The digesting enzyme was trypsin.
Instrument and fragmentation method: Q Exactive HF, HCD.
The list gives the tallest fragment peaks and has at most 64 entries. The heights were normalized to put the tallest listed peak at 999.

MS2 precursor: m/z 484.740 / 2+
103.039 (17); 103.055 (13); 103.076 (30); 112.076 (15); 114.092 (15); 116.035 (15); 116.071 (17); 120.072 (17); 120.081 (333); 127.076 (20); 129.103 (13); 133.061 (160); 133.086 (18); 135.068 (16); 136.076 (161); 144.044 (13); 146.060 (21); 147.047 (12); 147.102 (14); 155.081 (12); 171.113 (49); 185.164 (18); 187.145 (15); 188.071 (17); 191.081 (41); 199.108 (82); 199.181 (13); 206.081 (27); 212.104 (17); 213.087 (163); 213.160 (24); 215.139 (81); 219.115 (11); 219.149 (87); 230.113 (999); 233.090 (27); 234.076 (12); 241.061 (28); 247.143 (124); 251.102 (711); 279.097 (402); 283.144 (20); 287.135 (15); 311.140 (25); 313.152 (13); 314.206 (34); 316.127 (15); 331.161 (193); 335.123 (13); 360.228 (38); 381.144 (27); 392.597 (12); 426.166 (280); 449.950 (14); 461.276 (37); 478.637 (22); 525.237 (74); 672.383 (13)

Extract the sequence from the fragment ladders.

Precursor neutral mass is 967.465 Da (m/z 484.740, charge state 2+).

y ladder (C-terminus first), start = water + proton (19.018):
y1 133.061: +114.043 = N
y2 230.113: +97.052 = P
y3 331.161: +101.048 = T
From the last y ion to the whole peptide (MH+): 637.31 = an unread stretch

From the N-terminus, the b series, with one proton (1.007) as its origin:
b2 279.097: +278.090 = a gap that fits D + Y, or F + M, or M + M(+15.99) (order open)
b3 426.166: +147.069 = F
b4 525.237: +99.071 = V

From b 525.237, y 331.161 and the neutral mass: 113.08 = L/I

Sequence with mass gaps: {278.090}FVLTPN. Leu and Ile weigh the same, so both are written L.

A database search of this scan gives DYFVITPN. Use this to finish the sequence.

- DY: calculated 278.090, observed 278.090
Calculated mass 967.465 Da; observed 967.465 Da.

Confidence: almost certain
Annotation: 116.035 = y1-NH3; 120.081 = F immonium; 133.061 = y1; 136.076 = Y immonium; 171.113 = int(TP-CO); 185.164 = int(VI-CO); 187.145 = int(IT-CO); 199.108 = int(TP); 212.104 = y2-H2O; 213.087 = y2-NH3; 213.160 = int(VI); 215.139 = int(IT); 219.149 = int(FV-CO); 230.113 = y2; 247.143 = int(FV); 251.102 = a2; 279.097 = b2; 283.144 = int(YF-CO); 311.140 = int(YF); 313.152 = y3-H2O; 314.206 = int(VIT); 331.161 = y3; 360.228 = int(FVI); 426.166 = b3; 461.276 = int(FVIT); 525.237 = b4